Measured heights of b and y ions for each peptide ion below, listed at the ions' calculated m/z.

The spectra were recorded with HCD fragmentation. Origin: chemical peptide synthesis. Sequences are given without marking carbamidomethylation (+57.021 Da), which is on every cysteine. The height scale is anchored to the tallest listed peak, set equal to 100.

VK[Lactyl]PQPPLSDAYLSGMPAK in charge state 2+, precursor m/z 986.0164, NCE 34
723.8685/100.0% y14++
1446.7297/59.5% y14+
300.1918/35.8% b2+
315.2027/32.0% y3+
1349.6770/14.9% y13+
1671.8411/13.1% y16+
937.4811/11.0% y9+
147.1128/9.8% y1+
1139.5402/9.6% y11+
590.2966/9.0% y6+
675.3421/8.4% y13++
1252.6241/7.3% y12+
866.4440/5.3% y8+
703.3807/5.2% y7+
525.3031/5.0% b4+
1052.5081/4.8% y10+
397.2445/3.4% b3+
828.9187/2.7% b15++
503.2646/2.6% y5+
218.1499/2.3% y2+

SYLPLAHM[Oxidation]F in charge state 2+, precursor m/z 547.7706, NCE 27
731.3545/100.0% y6+
251.1026/69.0% b2+
366.1809/30.0% y6++
844.4386/16.0% y7+
422.7229/14.0% y7++
364.1867/12.0% b3+
450.1806/7.0% y3+
521.2177/7.0% y4+
634.3018/5.0% y5+
166.0863/3.0% y1+
313.1216/2.0% y2+

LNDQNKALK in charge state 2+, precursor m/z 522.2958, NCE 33
816.4574/100.0% y7+
147.1128/99.0% y1+
465.7538/91.0% y8++
930.5003/62.0% y8+
784.3948/44.0% b7+
228.1343/37.0% b2+
701.4304/34.0% y6+
573.3719/30.0% y5+
260.1969/27.0% y2+
897.4789/27.0% b8+
331.2340/26.0% y3+
408.7323/23.0% y7++
343.1612/17.0% b3+
459.3289/16.0% y4+
585.2627/6.0% b5+
713.3577/6.0% b6+
351.2189/4.0% y6++